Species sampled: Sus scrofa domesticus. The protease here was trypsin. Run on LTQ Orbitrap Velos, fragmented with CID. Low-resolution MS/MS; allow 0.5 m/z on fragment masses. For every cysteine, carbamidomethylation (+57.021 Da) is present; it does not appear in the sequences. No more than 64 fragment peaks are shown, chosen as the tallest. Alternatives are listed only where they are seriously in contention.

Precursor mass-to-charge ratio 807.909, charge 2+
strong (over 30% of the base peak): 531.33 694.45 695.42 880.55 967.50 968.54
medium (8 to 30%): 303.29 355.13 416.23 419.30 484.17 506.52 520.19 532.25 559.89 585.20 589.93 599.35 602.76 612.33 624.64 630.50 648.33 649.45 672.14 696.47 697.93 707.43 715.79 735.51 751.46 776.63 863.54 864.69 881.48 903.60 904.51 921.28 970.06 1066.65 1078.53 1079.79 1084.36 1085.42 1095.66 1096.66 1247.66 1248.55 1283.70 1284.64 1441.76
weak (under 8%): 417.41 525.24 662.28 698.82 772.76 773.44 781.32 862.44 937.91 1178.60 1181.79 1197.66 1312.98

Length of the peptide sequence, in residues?
14 residues in total.

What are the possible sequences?
ALFSTQSSVYDIQR [confident]

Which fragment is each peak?
303.29 y2 | 416.23 y3 | 417.41 y3 iso1 | 419.30 b4 | 520.19 b5 | 531.33 y4 | 532.25 y4 iso1 | 630.50 b6-H2O | 648.33 b6 | 649.45 b6 iso1 | 694.45 y5 | 695.42 y5 iso1 | 715.79 y12^2+ | 735.51 b7 | 772.76 y13^2+ | 862.44 y7-H2O | 863.54 y7-NH3 | 880.55 y7 | 881.48 y7 iso1 | 903.60 b9-H2O | 967.50 y8 | 968.54 y8 iso1 | 1066.65 b10-H2O | 1078.53 y9-NH3 | 1095.66 y9 | 1178.60 y10-H2O | 1181.79 b11-H2O | 1283.70 y11

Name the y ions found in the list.
y2, y3, y4, y5, y7, y8, y9, y11, y12 and y13.

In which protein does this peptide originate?
Maestro heat like repeat family member 1 (A0A4X1UPW3), residues 1509 to 1522; number of other genes with the same peptide: 12.

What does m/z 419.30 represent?
At m/z 419.30: b4, corresponding to the first 4 residues (ALFS), charge 1+.

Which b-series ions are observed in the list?
b4, b5, b6 and b7.